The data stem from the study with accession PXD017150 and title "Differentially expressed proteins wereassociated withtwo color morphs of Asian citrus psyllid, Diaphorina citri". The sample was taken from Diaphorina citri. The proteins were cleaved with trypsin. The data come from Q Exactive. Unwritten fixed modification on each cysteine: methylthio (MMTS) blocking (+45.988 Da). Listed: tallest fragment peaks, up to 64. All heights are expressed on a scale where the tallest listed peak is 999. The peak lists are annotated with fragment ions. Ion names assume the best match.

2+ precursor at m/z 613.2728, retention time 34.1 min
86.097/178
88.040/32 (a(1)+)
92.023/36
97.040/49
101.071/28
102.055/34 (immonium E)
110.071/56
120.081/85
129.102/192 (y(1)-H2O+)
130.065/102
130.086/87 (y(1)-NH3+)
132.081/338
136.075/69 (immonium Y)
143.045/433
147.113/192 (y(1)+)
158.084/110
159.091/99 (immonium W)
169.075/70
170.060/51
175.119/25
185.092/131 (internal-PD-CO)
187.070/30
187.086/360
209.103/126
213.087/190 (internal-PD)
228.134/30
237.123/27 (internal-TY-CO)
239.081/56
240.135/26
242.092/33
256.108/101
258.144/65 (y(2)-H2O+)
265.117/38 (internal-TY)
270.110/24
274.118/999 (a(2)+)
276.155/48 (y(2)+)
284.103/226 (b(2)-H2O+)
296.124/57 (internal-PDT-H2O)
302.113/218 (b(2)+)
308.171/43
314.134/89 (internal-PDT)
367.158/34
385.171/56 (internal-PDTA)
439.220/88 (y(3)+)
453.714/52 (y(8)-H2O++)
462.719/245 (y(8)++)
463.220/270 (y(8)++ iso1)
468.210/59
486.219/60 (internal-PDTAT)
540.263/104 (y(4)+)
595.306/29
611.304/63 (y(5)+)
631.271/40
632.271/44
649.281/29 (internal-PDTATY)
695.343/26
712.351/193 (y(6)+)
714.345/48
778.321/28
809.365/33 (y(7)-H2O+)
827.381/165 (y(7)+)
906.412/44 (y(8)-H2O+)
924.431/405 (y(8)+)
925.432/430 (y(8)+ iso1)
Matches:
1. DWPDTATYEK | secure, 99%
Molecular formula: C55H76N12O20; Mass error: +0.9 ppm; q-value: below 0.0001; Protein: Flightin-like (LOC113472242, A0A3Q0JH59); Observed mass: 1224.531 Da; Order taken from the database: D1-W2